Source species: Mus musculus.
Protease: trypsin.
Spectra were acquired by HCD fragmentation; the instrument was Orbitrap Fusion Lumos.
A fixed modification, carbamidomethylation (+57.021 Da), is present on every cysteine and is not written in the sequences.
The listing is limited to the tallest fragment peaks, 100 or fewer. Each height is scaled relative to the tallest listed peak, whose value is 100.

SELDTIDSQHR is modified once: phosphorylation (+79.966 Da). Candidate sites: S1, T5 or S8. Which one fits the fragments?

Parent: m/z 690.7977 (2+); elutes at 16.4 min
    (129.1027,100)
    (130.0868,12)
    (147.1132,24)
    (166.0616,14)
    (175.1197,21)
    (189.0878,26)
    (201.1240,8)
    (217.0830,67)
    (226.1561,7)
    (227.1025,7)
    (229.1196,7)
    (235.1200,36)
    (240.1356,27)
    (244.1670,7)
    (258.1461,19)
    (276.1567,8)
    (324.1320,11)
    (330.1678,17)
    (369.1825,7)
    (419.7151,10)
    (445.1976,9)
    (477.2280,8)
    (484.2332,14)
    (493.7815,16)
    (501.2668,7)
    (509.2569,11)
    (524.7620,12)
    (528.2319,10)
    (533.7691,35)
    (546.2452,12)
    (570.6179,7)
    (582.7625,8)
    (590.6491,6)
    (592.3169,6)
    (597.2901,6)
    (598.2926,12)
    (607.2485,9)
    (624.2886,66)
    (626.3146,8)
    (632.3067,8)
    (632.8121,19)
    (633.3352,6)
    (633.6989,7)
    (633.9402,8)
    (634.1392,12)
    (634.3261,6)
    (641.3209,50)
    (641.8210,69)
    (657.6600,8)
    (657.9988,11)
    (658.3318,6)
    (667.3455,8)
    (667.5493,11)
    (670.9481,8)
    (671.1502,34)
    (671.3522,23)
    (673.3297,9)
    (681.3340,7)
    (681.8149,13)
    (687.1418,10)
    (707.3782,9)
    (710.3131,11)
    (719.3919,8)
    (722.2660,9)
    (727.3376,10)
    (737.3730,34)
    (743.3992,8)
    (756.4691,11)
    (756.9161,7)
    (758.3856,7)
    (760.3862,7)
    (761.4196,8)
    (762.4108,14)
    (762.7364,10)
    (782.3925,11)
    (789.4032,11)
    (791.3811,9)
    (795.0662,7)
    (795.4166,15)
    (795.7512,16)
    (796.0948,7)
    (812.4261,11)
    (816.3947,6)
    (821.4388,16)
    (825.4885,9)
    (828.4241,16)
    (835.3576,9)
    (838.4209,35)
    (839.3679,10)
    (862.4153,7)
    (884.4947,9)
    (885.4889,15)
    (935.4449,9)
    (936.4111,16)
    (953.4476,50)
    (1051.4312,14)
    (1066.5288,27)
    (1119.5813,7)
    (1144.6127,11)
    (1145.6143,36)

Ion(s) b5 at 546.2452, y4 at 607.2485 and y5 at 722.2660: match for S8, no match for T5. b2 at 217.0830, b3 at 330.1678 and y7 at 936.4111 will fit S8 but will not fit S1. The modification resides on S8; written in full, SELDTIDS[Phospho]QHR.

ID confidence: confident
Ion assignments: 175.1197 [y1 +R], 607.2485 [y4 +S[Phospho]QH], 722.2660 [y5 +D], 835.3576 [y6 +I], 936.4111 [y7 +T], 1051.4312 [y8 +D], 582.7625 [y9++ +L], 217.0830 [b2 +SE], 330.1678 [b3 +L], 445.1976 [b4 +D], 546.2452 [b5 +T], 509.2569 [y4-H3PO4], 624.2886 [y5-H3PO4], 737.3730 [y6-H3PO4], 369.1825 [y6-H3PO4++], 838.4209 [y7-H3PO4], 419.7151 [y7-H3PO4++], 953.4476 [y8-H3PO4], 477.2280 [y8-H3PO4++], 1066.5288 [y9-H3PO4], 533.7691 [y9-H3PO4++], 598.2926 [y10-H3PO4++], 528.2319 [b5-H2O], 641.3209 [b6-H2O], 189.0878 [a2], 641.8210 [precursor-H3PO4++]